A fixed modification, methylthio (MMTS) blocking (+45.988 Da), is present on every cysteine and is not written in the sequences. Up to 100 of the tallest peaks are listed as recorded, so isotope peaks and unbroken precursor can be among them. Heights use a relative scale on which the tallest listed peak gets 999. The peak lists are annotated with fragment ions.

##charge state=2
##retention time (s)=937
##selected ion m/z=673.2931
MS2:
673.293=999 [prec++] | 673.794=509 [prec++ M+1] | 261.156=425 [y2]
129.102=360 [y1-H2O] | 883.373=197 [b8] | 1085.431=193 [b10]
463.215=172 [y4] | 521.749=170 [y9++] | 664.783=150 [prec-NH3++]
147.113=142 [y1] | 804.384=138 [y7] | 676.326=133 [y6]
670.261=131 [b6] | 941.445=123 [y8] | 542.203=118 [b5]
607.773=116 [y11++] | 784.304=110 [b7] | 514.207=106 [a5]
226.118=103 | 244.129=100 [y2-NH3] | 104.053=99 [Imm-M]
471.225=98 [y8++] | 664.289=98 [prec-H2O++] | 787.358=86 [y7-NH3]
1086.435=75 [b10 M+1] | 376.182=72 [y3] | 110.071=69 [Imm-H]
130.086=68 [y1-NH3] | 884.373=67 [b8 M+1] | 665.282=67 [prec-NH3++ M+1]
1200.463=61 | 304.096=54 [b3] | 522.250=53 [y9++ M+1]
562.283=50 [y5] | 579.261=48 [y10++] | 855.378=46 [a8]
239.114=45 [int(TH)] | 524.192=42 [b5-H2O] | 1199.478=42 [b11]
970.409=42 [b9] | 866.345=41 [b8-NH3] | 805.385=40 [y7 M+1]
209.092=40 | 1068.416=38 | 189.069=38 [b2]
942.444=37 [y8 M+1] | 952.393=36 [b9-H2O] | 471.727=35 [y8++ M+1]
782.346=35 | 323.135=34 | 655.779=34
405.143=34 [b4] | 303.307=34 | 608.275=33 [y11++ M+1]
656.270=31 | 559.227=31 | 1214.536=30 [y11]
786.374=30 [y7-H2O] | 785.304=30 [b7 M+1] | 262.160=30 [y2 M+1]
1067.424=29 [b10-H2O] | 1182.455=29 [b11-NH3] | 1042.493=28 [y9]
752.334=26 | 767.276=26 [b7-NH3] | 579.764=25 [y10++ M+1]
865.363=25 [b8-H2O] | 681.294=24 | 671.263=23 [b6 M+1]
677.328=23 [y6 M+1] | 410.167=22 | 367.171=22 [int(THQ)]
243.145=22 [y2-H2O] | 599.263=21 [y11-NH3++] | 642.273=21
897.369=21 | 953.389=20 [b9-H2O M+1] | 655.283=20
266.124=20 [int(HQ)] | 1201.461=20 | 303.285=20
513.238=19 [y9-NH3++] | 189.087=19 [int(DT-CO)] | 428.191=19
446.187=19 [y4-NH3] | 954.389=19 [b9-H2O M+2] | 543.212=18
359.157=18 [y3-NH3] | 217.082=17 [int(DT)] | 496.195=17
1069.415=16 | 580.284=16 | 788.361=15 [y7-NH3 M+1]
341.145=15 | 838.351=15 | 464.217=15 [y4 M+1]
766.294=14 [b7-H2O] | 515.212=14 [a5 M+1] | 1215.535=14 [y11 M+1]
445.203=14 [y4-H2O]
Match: MGDTHQNVSDNK
Estimated probability: 99%
Other possibilities: none
Modified residues: none
Chemical formula: C52H84N18O22S
Monoisotopic mass: 1344.5728 Da
Matched intensity: 90%
Bonds covered: 11 of 11
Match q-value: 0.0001
Protein: E3 ubiquitin-protein ligase TRIM21 (Trim21, Q62191)
Protein positions: 315-326
Observed mass: 1344.572 Da
Residues whose order the peaks leave open: none

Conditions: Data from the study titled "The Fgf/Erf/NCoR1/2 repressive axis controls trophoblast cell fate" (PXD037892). The sample is from Mus musculus. Recorded for this sample: strain: TSGFP trophoblast stem cell line; material: trophoblast stem cells; genotype: Tbl1x-3xFlag overexpression; treatment: PD0325901; dose: 3 µM; extract: anti-FLAG co-immunoprecipitation of nuclear extract, on-bead digest; method: Q Exactive HF. Proteins were subjected to digestion with trypsin. These are HCD spectra.